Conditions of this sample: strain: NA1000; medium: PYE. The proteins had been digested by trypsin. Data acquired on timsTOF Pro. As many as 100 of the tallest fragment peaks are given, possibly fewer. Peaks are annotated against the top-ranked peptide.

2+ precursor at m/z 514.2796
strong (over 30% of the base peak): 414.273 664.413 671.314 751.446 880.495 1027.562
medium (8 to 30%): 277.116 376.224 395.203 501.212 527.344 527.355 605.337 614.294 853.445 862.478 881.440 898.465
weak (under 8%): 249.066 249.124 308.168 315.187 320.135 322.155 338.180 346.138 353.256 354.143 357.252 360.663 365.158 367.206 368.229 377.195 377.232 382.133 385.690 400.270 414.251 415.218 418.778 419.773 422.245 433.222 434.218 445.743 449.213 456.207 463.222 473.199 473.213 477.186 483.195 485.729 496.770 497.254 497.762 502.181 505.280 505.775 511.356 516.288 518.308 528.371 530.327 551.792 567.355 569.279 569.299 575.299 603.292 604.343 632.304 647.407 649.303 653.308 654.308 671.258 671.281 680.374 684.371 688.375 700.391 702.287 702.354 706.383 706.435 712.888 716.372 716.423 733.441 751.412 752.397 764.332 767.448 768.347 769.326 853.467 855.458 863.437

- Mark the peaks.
  y3 +PLK (357.252), y4 +G (414.273), y5 +L (527.355), y6 +H (664.413), y7 +S (751.446), y7(2+) (376.224), y8 +E (880.495), b2 +FE (277.116), b4 +SH (501.212), b5 +L (614.294), b6 +G (671.314), b8 +PL (881.440), y7-18 (733.441), y8-18 (862.478), b3-18 (346.138), b4-18 (483.195), b6-18 (653.308), b8-18 (863.437), a2 (249.124), a4 (473.213), precursor-18(2+) (505.280), precursor-17(2+) (505.775), precursor (1027.562), internal SHL (338.180), internal ESH (354.143), internal SHLG (395.203)

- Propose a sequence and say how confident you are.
  FESHLGPLK
Probability correct: 0.99

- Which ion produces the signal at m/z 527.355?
  The peak at m/z 527.355 is assigned to y5, which represents the last 5 residues (LGPLK), charge 1+.

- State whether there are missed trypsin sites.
  No site was missed.